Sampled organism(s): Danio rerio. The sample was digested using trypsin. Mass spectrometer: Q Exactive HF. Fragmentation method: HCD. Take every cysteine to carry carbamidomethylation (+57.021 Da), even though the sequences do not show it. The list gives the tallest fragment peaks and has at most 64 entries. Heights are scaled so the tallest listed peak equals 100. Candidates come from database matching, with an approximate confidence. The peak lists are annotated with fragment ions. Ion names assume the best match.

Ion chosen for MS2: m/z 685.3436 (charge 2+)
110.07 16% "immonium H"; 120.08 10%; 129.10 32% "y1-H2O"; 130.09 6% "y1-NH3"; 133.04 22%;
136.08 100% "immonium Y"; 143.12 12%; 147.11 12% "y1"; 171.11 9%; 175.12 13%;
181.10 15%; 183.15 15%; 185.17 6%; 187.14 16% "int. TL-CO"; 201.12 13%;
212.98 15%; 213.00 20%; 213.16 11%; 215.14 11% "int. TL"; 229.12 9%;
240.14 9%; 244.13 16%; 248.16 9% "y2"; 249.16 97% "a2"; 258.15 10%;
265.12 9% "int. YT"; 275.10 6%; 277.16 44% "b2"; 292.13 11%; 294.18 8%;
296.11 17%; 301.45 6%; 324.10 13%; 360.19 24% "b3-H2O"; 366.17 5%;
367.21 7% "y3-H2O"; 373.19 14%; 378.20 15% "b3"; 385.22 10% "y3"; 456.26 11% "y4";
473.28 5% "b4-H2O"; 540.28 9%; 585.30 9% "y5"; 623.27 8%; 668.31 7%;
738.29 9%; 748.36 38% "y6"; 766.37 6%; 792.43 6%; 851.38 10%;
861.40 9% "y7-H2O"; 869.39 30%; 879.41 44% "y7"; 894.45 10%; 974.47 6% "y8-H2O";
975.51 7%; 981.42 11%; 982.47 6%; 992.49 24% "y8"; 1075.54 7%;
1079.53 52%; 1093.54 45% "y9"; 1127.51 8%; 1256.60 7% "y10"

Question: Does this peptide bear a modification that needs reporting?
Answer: Modifications to report: none.

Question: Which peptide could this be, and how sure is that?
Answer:
#1 LYTLMYEAHTK [99%]

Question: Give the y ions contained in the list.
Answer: y1, y2, y3, y4, y5, y6, y7, y8, y9 and y10.

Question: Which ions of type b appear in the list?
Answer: b2 and b3.